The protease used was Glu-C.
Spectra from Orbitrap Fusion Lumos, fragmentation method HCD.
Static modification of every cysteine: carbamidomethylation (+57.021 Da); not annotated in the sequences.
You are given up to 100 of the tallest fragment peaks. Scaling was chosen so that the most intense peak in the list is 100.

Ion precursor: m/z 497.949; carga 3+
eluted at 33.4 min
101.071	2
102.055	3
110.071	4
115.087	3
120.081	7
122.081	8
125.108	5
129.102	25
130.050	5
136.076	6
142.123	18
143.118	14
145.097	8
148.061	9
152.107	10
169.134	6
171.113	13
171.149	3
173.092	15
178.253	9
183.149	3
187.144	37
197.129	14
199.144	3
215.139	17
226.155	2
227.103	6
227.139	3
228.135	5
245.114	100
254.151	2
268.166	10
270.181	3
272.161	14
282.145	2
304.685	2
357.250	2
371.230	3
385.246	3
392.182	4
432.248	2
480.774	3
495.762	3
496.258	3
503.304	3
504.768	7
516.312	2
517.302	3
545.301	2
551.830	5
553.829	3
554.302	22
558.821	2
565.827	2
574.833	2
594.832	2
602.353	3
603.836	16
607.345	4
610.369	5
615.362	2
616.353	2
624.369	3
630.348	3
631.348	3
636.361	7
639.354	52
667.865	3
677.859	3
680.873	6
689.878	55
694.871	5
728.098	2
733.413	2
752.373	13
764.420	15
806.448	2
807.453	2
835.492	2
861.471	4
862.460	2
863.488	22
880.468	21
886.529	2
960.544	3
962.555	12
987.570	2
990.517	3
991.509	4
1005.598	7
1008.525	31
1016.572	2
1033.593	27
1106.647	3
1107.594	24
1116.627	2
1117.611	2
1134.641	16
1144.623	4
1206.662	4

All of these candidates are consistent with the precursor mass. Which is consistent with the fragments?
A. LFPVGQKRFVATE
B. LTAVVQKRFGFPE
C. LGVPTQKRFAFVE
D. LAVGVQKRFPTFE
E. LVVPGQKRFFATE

Choose B, LTAVVQKRFGFPE.

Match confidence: 0.99
Peaks accounted for:
- imm. Q, 101.071
- imm. E, 102.055
- imm. F, 120.081
- y1-H2O, 130.050
- AV-CO internal, 143.118
- TA-CO internal, 145.097
- y1, 148.061
- AV internal, 171.113
- VV-CO internal, 171.149
- TA internal, 173.092
- a2, 187.144
- b2-H2O, 197.129
- VV internal, 199.144
- b2, 215.139
- y2-H2O, 227.103
- VQ internal, 228.135
- y2, 245.114
- TAV-H2O internal, 254.151
- b3-H2O, 268.166
- AVV internal, 270.181
- TAV internal, 272.161
- a4, 357.250
- TAVV internal, 371.230
- b4, 385.246
- y3, 392.182
- y8-H2O^2, 495.762
- y8-NH3^2, 496.258
- y8^2, 504.768
- y9-H2O^2, 545.301
- y9^2, 554.302
- y10-H2O^2, 594.832
- y10^2, 603.836
- b11-H2O^2, 615.362
- b11^2, 624.369
- y11-H2O^2, 630.348
- y11^2, 639.354
- y12-H2O^2, 680.873
- y12^2, 689.878
- y6, 752.373
- y7-H2O, 862.460
- y7, 880.468
- y8-H2O, 990.517
- y8-NH3, 991.509
- y8, 1008.525
- y9, 1107.594
- y10, 1206.662